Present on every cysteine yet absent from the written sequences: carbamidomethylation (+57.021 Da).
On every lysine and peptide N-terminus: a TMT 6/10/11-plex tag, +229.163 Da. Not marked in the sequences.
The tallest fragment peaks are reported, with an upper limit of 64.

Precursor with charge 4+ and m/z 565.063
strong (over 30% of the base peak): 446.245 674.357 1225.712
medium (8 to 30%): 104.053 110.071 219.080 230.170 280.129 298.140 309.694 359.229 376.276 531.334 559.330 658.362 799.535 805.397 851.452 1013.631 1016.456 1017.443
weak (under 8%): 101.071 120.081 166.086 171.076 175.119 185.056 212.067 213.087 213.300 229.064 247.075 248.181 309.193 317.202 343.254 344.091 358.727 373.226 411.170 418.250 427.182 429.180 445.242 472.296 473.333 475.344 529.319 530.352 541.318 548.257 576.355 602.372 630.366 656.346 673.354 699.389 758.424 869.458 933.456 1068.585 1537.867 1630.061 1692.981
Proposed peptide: IEGEM[+15.9949]QVPDVDIRGPK
Confidence: 99%
PTMs: oxidation on M5; Matched intensity: 31%; Bond coverage: 12 of 15; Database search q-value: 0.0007; Taxon: Homo sapiens; Neutral mass: 2256.223 Da
Interpreted peaks: 101.071 = immonium Q | 104.053 = immonium M | 230.170 = tag ion | 343.254 = b1+ | 376.276 = y1+ | 427.182 = int PDVD | 472.296 = b2+ | 473.333 = y2+ | 529.319 = b3+ | 530.352 = y3+ | 630.366 = a4+ | 658.362 = b4+ | 799.535 = y5+ | 805.397 = b5+ | 869.458 = b6-CH4SO+ | 933.456 = b6+ | 1013.631 = y7+ | 1225.712 = y9+

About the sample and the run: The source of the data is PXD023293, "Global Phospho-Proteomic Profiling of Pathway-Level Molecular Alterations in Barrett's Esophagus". The sample comes from Homo sapiens. Proteins were cut into peptides with trypsin. Spectra were acquired on Q Exactive HF-X. Processing: isotope clusters collapsed and converted to charge 1; other peaks left as measured.